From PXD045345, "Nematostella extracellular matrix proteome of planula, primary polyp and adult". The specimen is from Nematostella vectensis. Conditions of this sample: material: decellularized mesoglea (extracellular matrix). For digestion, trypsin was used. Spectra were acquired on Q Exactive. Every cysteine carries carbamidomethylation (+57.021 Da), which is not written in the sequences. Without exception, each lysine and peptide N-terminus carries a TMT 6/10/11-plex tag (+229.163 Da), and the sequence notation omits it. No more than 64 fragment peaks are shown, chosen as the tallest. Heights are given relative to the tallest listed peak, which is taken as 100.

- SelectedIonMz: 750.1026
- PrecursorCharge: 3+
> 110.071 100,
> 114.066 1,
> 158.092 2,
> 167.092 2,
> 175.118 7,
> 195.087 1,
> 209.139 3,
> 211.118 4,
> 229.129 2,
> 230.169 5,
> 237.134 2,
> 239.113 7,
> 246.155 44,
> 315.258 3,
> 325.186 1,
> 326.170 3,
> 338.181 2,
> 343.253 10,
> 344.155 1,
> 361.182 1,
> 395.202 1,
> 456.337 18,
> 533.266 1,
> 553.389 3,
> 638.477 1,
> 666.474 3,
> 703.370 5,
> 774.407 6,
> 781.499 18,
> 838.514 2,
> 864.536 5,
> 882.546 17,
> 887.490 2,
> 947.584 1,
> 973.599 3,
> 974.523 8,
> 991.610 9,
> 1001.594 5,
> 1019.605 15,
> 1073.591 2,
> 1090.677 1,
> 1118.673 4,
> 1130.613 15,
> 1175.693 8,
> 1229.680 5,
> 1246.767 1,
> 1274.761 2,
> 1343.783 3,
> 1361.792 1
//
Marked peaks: 110.071 imm H, 158.092 y1-NH3, 175.118 y1, 209.139 int(HV-CO), 211.118 int(TH-CO), 229.129 y2-NH3, 230.169 tag ion, 237.134 int(HV), 239.113 int(TH), 246.155 y2, 315.258 a1, 326.170 int(PID), 338.181 int(THV), 343.253 b1, 344.155 y3-NH3, 361.182 y3, 395.202 int(THVG), 456.337 b2, 533.266 y5, 553.389 b3, 638.477 a4, 666.474 b4, 703.370 y7, 774.407 y8, 781.499 b5, 864.536 b6-H2O, 882.546 b6, 887.490 y9, 974.523 y10, 991.610 a7, 1001.594 b7-H2O, 1019.605 b7, 1073.591 y11, 1090.677 a8, 1118.673 b8, 1130.613 y12, 1175.693 b9, 1229.680 y13, 1246.767 a10, 1274.761 b10, 1343.783 b11-H2O, 1361.792 b11
Suggested sequence: ILPIDTHVGVSIAGLTADAR
Match probability: 99%
PTMs: only the fixed ones
Chemical formula: C97[13C]4H171N26[15N]O30
Error: +3.1 ppm
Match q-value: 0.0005